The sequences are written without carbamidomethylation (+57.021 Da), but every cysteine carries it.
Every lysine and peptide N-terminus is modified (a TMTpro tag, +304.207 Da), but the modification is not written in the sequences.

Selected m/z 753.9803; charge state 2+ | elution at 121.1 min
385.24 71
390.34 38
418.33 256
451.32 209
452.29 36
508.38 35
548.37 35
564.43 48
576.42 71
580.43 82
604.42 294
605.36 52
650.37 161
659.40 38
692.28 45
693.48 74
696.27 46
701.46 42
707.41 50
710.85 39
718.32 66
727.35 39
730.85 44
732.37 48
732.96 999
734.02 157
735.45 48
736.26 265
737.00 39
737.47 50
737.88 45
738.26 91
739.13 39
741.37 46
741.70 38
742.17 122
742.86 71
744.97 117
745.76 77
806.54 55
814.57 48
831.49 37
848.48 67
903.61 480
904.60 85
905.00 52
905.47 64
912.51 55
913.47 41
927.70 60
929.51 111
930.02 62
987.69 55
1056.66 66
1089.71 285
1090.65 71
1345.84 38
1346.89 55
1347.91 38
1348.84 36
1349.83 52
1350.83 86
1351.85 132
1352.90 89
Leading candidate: LWPLLEK, possible, 50% or LWPLIEK, possible, 50%
The I/L forms fit the peaks equally well.
Precursor neutral mass: 1505.946 Da
Annotation (first sequence): {"a1": 390.34, "b1": 418.33, "y1": 451.32, "a2": 576.42, "y2": 580.43, "b2": 604.42, "b2 13C": 605.36, "y3": 693.48, "b3": 701.46, "parent-H2O^2": 744.97, "y4": 806.54, "b4": 814.57, "y5": 903.61, "y5 13C": 904.60, "b5": 927.70, "b6": 1056.66, "y6": 1089.71, "y6 13C": 1090.65}

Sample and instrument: Sample species: Homo sapiens. Recorded for this sample: strain: Ramos; material: cells; extract: streptavidin enrichment of probe-labelled proteins (protein-directed ABPP); method: TMT multiplex, MS3, Orbitrap; multiplexed conditions: DMSO or competitors FWG-1A, FWG-1B, FWG-2A, FWG-2B (50 µM, 3 h) followed by alkyne probes FWG-3A, FWG-3B, FWG-4A, FWG-4B (10 µM, 1 h); fraction: 01. The proteins underwent trypsin digestion. The fragments were produced by CID. Fragment m/z values are accurate only to about 0.5.